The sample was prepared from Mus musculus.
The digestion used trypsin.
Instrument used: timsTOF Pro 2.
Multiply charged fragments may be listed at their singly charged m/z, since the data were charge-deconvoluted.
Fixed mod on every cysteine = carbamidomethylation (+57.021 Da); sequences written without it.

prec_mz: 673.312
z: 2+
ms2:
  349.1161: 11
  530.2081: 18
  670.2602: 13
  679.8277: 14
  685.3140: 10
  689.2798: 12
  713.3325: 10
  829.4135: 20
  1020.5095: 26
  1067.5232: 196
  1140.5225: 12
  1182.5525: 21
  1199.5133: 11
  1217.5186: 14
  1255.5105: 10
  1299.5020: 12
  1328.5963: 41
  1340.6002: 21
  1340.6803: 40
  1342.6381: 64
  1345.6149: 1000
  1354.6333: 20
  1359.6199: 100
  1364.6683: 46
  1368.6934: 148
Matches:
1) YDPEKNEWHK (confidence 0.90)
PTMs: none
Backbone bonds with an ion: 4 of 9
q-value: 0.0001
Fragment annotation:
ion	m/z
y5	713.3325
y8	1067.5232
y9	1182.5525
b9	1199.5133
p	1345.6149